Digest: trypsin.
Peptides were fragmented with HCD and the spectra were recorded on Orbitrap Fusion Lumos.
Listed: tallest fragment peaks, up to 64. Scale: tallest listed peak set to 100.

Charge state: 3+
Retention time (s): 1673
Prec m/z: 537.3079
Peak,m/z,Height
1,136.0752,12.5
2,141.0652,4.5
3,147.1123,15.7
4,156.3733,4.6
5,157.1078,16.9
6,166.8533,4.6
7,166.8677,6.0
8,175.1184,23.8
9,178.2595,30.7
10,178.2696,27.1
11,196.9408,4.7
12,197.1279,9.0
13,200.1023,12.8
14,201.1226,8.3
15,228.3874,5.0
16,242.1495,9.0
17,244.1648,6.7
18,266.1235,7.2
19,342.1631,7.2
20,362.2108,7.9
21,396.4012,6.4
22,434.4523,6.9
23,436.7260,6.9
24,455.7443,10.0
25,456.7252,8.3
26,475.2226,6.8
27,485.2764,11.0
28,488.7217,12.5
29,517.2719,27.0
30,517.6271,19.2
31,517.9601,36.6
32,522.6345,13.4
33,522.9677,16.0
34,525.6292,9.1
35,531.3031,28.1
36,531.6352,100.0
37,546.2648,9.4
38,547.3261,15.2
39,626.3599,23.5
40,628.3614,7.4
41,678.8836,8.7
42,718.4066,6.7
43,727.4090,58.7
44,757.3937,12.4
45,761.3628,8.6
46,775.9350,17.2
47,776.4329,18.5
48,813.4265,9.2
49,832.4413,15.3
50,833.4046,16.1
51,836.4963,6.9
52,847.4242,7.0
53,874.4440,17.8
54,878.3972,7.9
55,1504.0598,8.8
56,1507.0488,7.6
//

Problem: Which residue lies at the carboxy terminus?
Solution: The residue is arginine (R).

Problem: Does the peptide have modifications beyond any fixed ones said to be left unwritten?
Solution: No.

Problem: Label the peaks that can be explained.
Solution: 175.12: y1; 517.27: y5; 628.36: y12²⁺; 678.88: y13²⁺; 727.41: y14²⁺; 485.28: y14³⁺; 626.36: b6; 362.21: b7²⁺; 836.50: b8; 547.33: b10²⁺; 718.41: b14²⁺; 157.11: y1-H2O; 757.39: y7-NH3; 531.30: p-H2O³⁺; 531.64: p-NH3³⁺

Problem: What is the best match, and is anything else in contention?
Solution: RPTLSAPLTRPTSGR
Estimated probability: 99%